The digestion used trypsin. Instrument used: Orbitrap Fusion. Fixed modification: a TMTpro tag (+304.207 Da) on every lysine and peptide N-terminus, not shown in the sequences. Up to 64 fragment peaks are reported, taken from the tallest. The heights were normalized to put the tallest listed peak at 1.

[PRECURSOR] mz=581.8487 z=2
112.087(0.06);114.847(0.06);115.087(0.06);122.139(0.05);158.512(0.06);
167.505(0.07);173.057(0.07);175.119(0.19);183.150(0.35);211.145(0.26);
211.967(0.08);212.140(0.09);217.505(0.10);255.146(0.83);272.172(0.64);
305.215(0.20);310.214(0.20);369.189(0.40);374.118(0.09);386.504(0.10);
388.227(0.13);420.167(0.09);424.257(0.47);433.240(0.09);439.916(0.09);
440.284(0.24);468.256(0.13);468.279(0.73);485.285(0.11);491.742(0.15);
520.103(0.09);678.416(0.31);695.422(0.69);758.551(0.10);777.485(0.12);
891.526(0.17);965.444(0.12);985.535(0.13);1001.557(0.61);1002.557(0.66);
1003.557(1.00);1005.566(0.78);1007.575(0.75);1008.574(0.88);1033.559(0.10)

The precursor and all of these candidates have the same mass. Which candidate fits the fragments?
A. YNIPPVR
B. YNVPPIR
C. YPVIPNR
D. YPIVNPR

The peptide is YPIVNPR (D).

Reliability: almost certain, 98%
Identified fragments: 175.119 -> y1+, 272.172 -> y2+, 485.285 -> y4+, 695.422 -> y6+, 468.279 -> b1+, 678.416 -> b3+, 777.485 -> b4+, 891.526 -> b5+, 255.146 -> y2-NH3+, 369.189 -> y3-NH3+, 468.256 -> y4-NH3+, 440.284 -> a1+, 310.214 -> int PIV, 424.257 -> int PIVN, 112.087 -> Imm-R-NH3, 305.215 -> intact tag